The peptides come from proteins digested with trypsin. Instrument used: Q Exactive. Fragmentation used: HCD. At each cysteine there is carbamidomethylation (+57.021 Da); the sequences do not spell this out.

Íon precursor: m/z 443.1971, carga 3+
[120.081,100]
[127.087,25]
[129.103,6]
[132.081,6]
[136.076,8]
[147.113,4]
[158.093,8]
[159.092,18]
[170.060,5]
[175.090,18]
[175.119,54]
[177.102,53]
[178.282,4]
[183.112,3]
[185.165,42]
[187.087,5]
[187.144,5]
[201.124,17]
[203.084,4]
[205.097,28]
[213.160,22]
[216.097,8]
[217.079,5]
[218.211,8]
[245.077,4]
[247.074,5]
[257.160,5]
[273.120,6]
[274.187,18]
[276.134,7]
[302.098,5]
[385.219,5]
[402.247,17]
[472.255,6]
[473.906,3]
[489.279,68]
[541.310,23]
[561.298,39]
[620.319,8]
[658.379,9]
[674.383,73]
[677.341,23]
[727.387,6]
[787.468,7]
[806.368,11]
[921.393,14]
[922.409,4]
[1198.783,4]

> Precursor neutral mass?
(m/z − 1.00728) × 3 = 1326.569 Da.

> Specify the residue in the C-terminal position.
The residue is arginine (R).

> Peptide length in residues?
12 residues.

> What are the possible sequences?
GFAMDEGMSQVR [99%]

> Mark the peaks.
m/z 175.119: y1
m/z 274.187: y2
m/z 402.247: y3
m/z 489.279: y4
m/z 620.319: y5
m/z 677.341: y6
m/z 205.097: b2
m/z 276.134: b3
m/z 158.093: y1-NH3
m/z 257.160: y2-NH3
m/z 385.219: y3-NH3
m/z 472.255: y4-NH3
m/z 187.087: b2-H2O
m/z 177.102: a2
m/z 175.090: AM-CO internal
m/z 203.084: AM internal
m/z 216.097: SQ internal
m/z 245.077: DE internal
m/z 247.074: MD internal
m/z 302.098: DEG internal
m/z 120.081: Imm-F

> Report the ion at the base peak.
The ion observed at m/z 120.081 is Imm-F. It represents the immonium ion of phenylalanine.

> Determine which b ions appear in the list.
b2 and b3.